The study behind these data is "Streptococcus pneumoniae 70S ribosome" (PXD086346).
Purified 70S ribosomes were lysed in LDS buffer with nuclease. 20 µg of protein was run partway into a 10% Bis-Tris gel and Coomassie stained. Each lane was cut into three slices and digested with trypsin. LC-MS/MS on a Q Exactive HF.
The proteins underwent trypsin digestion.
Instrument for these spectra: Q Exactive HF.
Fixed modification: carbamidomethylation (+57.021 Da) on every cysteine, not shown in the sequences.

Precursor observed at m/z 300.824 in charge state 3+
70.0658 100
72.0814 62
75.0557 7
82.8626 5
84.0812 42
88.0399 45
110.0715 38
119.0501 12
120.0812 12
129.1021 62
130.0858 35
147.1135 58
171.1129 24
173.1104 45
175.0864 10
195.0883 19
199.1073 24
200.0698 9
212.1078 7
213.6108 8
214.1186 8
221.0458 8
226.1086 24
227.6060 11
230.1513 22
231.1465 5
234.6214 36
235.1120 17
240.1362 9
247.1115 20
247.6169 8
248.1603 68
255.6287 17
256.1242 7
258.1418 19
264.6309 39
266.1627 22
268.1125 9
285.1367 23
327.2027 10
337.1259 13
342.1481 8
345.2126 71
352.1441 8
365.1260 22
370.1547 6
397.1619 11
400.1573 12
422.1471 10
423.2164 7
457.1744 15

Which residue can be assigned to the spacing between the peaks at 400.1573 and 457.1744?
The gap is 57.0171, which matches glycine (G), residue mass 57.0215.

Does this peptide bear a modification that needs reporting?
The answer is no.

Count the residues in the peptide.
Number of residues: 8.

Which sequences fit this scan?
DFHGVPTK
Certainty: 98%
Close rivals: -

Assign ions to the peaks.
70.0658 immonium P
72.0814 immonium V
84.0812 immonium K-NH3
88.0399 a1
110.0715 immonium H
120.0812 immonium F
129.1021 y1-H2O
130.0858 y1-NH3
147.1135 y1
171.1129 int PT-CO
173.1104 y3++
195.0883 int HG
199.1073 int PT
230.1513 y2-H2O
235.1120 a2
248.1603 y2
285.1367 int FH
327.2027 y3-H2O
345.2126 y3
400.1573 b3
457.1744 b4

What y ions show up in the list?
y1, y2 and y3.

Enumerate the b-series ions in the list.
b3 and b4.